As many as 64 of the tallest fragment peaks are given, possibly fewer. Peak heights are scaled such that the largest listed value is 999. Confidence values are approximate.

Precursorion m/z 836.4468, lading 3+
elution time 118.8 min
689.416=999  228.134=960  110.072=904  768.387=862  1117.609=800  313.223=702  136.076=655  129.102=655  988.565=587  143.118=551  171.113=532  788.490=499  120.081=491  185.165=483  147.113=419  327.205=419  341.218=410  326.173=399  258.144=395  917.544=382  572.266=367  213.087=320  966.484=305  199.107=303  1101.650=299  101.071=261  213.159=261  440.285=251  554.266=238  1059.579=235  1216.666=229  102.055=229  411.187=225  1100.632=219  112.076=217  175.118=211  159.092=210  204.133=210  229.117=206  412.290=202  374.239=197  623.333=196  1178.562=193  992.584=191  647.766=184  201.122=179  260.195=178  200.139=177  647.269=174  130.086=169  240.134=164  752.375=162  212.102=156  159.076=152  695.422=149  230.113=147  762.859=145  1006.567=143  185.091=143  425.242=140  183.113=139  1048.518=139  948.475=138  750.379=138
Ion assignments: 147.113: y1 | 260.195: y2 | 689.416: y7 | 788.490: y8 | 917.544: y9 | 988.565: y10 | 1117.609: y11 | 1216.666: y12 | 572.266: b5 | 768.387: b7 | 966.484: b9 | 1178.562: b11 | 129.102: y1-H2O | 130.086: y1-NH3 | 554.266: b5-H2O | 750.379: b7-H2O | 948.475: b9-H2O | 159.076: a2 | 326.173: internal-PDL | 411.187: internal-PTPD | 425.242: internal-PDLV | 101.071: immonium Q | 102.055: immonium E
Top hit: GEEKQPVPTPDLVEAEVGSTALLK
Probability: 0.99
Formula: C110H183N27O39 | Calculated mass: 2506.3166 Da | Explained intensity: 41% | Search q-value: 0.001 | Species: Mus musculus | Specificity: one end was not made by the enzyme | Residues the ladder does not order: G1-Q5, P6-V7, P8-T9, P10-D11, G18-L22

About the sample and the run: The sample under study is from Mus musculus. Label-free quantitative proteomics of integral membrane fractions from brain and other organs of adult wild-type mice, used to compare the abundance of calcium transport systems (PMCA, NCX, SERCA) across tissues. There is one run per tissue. The proteins were cleaved with trypsin.